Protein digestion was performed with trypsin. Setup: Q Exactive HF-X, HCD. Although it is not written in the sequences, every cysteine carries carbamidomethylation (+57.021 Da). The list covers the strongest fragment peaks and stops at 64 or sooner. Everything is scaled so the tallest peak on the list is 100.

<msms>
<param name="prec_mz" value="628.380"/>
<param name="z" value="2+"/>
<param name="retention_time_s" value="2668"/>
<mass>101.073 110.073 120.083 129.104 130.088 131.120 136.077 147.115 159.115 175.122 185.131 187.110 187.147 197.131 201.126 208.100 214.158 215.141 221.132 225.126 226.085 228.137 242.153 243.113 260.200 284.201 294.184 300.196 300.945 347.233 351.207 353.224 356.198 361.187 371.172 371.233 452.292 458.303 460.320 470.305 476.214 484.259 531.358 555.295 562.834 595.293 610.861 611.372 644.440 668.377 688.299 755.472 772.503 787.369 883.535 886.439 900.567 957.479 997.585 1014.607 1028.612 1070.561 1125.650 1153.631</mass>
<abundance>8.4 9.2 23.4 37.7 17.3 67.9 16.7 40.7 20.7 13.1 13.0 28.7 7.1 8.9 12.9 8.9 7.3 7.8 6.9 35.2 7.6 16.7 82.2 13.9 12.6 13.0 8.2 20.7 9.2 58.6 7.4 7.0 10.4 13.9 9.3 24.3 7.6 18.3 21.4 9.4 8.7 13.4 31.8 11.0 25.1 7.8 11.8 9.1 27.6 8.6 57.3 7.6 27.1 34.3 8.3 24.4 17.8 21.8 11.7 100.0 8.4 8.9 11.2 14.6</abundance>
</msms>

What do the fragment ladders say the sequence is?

The precursor ion (m/z 628.380, charge 2+) has a neutral mass of 1254.745 Da.

Here is the y series, read from the C-terminus and starting from water plus a proton (19.018):
y1 147.115: +128.097 = K
y2 260.200: +113.085 = L/I
y3 347.233: +87.033 = S
y4 460.320: +113.087 = L/I
y5 531.358: +71.038 = A
y6 644.440: +113.082 = L/I
y7 772.503: +128.063 = Q
y8 900.567: +128.064 = Q
y9 1014.607: +114.040 = N
Delta (MH+ - last y): 241.15 = a gap that fits L/I + Q (order open)

b series, read from the N-terminus, beginning at a proton (1.007):
b2 242.153: +241.146 = a gap that fits L/I + Q (order open)
b3 356.198: +114.045 = N
b4 484.259: +128.061 = Q

Sequence with mass gaps: [gap 241.146]NQQLALSLK. L stands for leucine or isoleucine, which have the same mass.

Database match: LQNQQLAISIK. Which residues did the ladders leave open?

- LQ: calculated 241.143, observed 241.146
Calculated mass 1254.730 Da; observed 1254.745 Da.

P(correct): 0.99
Ion assignments: immonium Q = 101.07, y1-H2O = 129.10, y1-NH3 = 130.09, y1 = 147.12, int LA = 185.13, int IS = 201.13, a2 = 214.16, b2-NH3 = 225.13, b2 = 242.15, int QN = 243.11, y2 = 260.20, y3 = 347.23, b3 = 356.20, int QNQ = 371.17, y4 = 460.32, b4 = 484.26, y5 = 531.36, y10-H2O^2+ = 562.83, b5-NH3 = 595.29, y6 = 644.44, y7-NH3 = 755.47, y7 = 772.50, y8-NH3 = 883.54, y8 = 900.57, y9-NH3 = 997.59, y9 = 1014.61, y10-NH3 = 1125.65